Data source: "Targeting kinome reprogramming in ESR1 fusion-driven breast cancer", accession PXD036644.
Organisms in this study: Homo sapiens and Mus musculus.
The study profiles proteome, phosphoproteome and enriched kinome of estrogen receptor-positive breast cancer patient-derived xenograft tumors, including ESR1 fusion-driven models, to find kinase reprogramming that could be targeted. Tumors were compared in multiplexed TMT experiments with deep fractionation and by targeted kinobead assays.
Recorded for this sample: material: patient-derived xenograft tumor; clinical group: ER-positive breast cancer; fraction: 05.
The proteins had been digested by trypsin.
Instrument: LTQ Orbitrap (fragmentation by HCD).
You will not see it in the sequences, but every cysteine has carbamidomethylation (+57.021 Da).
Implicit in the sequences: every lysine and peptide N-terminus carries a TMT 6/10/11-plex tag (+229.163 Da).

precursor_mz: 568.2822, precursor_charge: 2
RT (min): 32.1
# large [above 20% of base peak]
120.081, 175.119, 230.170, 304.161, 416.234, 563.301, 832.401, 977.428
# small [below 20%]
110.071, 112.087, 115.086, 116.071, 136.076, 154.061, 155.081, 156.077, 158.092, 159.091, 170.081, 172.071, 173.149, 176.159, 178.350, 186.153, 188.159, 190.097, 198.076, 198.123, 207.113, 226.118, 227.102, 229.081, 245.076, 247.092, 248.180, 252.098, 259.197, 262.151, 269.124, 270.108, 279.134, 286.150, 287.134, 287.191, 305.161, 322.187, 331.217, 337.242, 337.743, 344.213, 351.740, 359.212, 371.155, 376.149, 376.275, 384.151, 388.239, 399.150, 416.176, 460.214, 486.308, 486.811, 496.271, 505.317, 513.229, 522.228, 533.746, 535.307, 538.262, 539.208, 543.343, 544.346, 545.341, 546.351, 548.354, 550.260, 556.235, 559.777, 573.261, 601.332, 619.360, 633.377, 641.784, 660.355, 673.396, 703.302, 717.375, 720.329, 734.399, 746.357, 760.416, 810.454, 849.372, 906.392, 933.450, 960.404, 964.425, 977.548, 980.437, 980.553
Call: GEFPGDER
Confidence: 0.99
Modifications: only the fixed ones | Calculated monoisotopic mass: 1134.5508 Da | Error: -0.9 ppm | Bond coverage: 7 of 7 | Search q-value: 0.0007 | Observed mass: 1134.550 Da
Annotated peaks:
imm. R-NH3 112.087
imm. F 120.081
int PG 155.081
y1-NH3 158.092
y1 175.119
cleaved tag 230.170
int DE 245.076
a1 259.197
int PGD 270.108
y2-H2O 286.150
y5++ 287.134
b1 287.191
y2 304.161
a2 388.239
int PGDE 399.150
b2 416.234
a3 535.307
y5-NH3 556.235
b3 563.301
y5 573.261
b4 660.355
y6-NH3 703.302
b5 717.375
y6 720.329
b6 832.401
y7 849.372